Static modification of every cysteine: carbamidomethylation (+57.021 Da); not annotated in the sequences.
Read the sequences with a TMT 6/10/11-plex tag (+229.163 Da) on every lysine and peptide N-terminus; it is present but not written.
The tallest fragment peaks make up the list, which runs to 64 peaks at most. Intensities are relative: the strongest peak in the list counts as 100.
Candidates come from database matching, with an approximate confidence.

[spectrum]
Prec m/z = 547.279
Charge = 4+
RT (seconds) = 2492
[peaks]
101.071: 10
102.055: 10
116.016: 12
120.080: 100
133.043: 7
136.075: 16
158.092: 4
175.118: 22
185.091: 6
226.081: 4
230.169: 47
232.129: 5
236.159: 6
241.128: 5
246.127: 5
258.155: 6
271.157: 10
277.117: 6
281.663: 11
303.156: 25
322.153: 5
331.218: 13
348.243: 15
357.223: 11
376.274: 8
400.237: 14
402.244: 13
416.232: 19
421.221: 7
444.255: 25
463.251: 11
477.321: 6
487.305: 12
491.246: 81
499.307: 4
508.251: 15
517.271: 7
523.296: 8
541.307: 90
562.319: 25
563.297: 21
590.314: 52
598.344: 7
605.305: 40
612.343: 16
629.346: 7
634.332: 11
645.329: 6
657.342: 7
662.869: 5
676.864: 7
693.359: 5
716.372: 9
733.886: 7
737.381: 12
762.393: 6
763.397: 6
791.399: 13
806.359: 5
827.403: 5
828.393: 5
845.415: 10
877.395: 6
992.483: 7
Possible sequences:
1) TCVFEKENDPSVM(+15.99)R: 0.99
Modifications: oxidation on M13
Molecular formula: C87[13C]8H154N22[15N]2O30S2
Bond coverage: 12 of 13
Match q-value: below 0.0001
From protein: Acetyl-CoA carboxylase 1 (Acaca, Q5SWU9)
Protein positions: 741-754
Species: Mus musculus
Fragment matches:
m/z 120.080: immonium F
m/z 541.307: y5-CH4SO
m/z 491.246: b2
m/z 590.314: b3
m/z 230.169: tag ion
m/z 605.305: y5
m/z 303.156: y5²⁺
m/z 444.255: y4-CH4SO
m/z 562.319: a3
m/z 175.118: y1
m/z 612.343: b6²⁺
m/z 508.251: y4
m/z 331.218: b1
m/z 791.399: b9²⁺
m/z 487.305: internal EK
m/z 737.381: b4
m/z 463.251: a2
m/z 357.223: y3-CH4SO
m/z 102.055: immonium E
m/z 271.157: y5-CH4SO²⁺
m/z 716.372: internal KEND
m/z 676.864: b7²⁺
m/z 133.043: immonium C(cam)
m/z 421.221: y3
m/z 733.886: b8²⁺
m/z 258.155: y2-CH4SO
m/z 185.091: internal PS
m/z 277.117: internal FE
m/z 322.153: y2
m/z 158.092: y1-NH3

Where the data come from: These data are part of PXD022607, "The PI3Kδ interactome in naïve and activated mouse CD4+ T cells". The material is from Mus musculus. Recorded for this sample: material: CD4+ T cell blasts; extract: streptavidin affinity purification; mixed: p110δ-AviTag vs control pull-down, unstimulated vs TCR-stimulated. Enzymatic digestion was performed using trypsin. Spectra from Q Exactive Plus, fragmentation method HCD.